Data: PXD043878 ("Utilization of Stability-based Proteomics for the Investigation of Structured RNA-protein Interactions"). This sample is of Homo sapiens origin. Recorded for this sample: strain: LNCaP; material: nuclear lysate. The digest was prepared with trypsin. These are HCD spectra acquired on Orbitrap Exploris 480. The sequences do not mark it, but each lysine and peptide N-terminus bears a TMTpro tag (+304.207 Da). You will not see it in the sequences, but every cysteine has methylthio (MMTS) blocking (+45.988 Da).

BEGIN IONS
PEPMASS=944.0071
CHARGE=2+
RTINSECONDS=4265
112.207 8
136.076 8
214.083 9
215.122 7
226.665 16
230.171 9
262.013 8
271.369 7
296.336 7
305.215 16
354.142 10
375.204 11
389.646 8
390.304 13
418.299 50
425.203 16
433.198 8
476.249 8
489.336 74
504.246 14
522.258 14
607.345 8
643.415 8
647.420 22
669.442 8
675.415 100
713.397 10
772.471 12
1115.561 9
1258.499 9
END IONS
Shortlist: {"IAWPPPTELGSSGSAL": "80%", "anything else": "20%"}
Observed mass: 1886.000 Da
Annotation: [(305.215, "tag ion"), (390.304, "a1"), (418.299, "b1"), (425.203, "internal-PPTE"), (489.336, "b2"), (522.258, "internal-PPPTE"), (647.420, "a3"), (675.415, "b3"), (772.471, "b4"), (1115.561, "y12")]